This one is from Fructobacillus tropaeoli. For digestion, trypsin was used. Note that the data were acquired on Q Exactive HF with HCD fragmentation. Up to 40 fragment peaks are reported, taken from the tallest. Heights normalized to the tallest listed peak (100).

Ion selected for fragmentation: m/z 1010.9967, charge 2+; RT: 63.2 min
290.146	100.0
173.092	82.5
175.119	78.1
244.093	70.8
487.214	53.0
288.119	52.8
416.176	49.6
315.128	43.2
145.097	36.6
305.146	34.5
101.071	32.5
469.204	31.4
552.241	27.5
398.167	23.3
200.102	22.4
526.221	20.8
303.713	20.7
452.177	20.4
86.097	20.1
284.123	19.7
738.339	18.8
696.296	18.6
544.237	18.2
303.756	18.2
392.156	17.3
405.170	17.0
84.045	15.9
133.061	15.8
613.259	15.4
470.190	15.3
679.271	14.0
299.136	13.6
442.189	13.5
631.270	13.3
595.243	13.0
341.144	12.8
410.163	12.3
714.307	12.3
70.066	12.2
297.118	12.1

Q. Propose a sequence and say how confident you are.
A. TADQAGSTIPVEISVFDDR (very high, 99%)

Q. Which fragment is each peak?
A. P immonium = 70.066; E-18 immonium = 84.045; L/I immonium = 86.097; Q immonium = 101.071; a2 = 145.097; b2 = 173.092; y1 = 175.119; int(QA) = 200.102; int(DQ) = 244.093; b3 = 288.119; y2 = 290.146; int(ADQ) = 315.128; b4-18 = 398.167; y3 = 405.170; b4 = 416.176; b5-18 = 469.204; b5-17 = 470.190; b5 = 487.214; b6-18 = 526.221; b6 = 544.237; y4 = 552.241; b7-18 = 613.259; b7 = 631.270; b8-18 = 714.307; y6 = 738.339